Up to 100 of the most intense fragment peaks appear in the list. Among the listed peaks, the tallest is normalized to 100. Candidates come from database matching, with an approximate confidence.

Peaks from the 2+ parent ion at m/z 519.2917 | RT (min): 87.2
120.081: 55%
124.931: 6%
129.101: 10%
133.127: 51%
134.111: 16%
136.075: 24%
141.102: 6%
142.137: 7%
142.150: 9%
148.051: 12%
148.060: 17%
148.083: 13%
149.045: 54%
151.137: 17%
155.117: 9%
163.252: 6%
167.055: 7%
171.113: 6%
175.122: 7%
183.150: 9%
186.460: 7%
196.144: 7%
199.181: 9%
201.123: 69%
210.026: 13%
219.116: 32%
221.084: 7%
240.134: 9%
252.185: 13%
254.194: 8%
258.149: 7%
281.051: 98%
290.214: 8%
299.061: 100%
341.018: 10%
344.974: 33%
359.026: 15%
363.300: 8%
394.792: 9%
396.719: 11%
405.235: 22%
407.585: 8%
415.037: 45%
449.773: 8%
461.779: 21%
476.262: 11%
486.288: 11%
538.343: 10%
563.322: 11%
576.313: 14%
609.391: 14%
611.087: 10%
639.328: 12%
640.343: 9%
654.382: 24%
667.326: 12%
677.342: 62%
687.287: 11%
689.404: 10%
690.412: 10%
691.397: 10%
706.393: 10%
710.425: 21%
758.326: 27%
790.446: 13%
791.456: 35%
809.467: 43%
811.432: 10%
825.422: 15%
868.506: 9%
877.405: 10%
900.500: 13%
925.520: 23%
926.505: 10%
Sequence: DLK(+4)DYFTK(+4) (prob. 99%)
Mods: a SILAC label on K3 and a SILAC label on K8; Chemical formula: C48H64[2H]8N10O15; Theoretical neutral mass: 1036.5681 Da; Precursor error: +0.7 ppm; Explained intensity: 33%; Backbone bonds with an ion: 7 of 7; From protein: Heterogeneous nuclear ribonucleoprotein A/B (HNRNPAB, Q99729); Location: 84-91; Taxon: Homo sapiens
Peaks accounted for: 201.123: a2; 677.342: y5; 120.081: imm(F); 133.127: y1-H2O; 809.467: y6; 791.456: y6-H2O; 136.075: imm(Y); 405.235: y6^2; 461.779: y7^2; 151.137: y1; 134.111: y1-NH3; 252.185: y2; 639.328: b5; 476.262: b4; 396.719: y6-NH3^2

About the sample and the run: Source species: Homo sapiens. The sample: strain: HEK293T; material: cells; extract: FLAG pull-down of PP7-tagged RNA. The protease used was trypsin. Peptides were fragmented with HCD and the spectra were recorded on Orbitrap Fusion.